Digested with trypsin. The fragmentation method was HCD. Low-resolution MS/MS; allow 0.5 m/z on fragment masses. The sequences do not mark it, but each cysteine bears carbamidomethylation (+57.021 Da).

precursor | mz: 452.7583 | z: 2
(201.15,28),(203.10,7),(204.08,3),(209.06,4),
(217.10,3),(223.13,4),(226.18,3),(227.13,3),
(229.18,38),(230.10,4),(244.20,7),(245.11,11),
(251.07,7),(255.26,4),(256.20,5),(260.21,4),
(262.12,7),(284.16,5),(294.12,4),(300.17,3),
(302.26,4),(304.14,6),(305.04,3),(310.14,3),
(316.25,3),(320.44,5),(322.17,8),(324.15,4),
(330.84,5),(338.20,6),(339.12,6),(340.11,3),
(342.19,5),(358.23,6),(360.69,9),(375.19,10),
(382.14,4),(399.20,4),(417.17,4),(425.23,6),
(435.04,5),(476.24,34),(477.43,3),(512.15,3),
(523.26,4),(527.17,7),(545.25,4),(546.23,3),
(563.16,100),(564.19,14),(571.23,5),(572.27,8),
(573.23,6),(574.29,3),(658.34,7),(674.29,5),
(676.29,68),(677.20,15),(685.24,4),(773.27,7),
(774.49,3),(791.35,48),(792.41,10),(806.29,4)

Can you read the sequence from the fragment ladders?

With m/z 452.7583 and charge 2+, the precursor has a neutral mass of 903.502 Da.

The y ladder begins at 19.018 (water plus a proton) and is read from the C-terminus:
y2 262.12: +243.10 = tentatively D + K/Q, or E + N, or G + W, or R + S, order unknown
y3 375.19: +113.07 = L/I
y4 476.24: +101.05 = T
y5 563.16: +86.92 = S
y6 676.29: +113.13 = L/I
y7 791.35: +115.06 = D
Spacing between the final y ion and MH+: 113.16 = L/I

b ions in order from the N-terminus, measured from a proton (1.007):
b2 229.18: +228.17 = tentatively D + L/I, or E + V, or M + P, or N + N, order unknown
b3 342.19: +113.01 = L/I

Result: LDLSTL<243.10>, incomplete where a mass is shown. I and L are not distinguished.

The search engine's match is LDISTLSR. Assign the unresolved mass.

243.10 Da is SR, whose residues add up to 243.133.
Peptide mass: 903.503 Da (calculated).

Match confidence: almost certain
What each peak is: a2 201.15, b2 229.18, y2-NH3 245.11, y2 262.12, b3-H2O 324.15, b3 342.19, y3 375.19, y4 476.24, y4 13C 477.43, b5-H2O 512.15, y5-H2O 545.25, y5 563.16, y5 13C 564.19, y6-H2O 658.34, y6 676.29, y6 13C 677.20, y7 791.35, y7 13C 792.41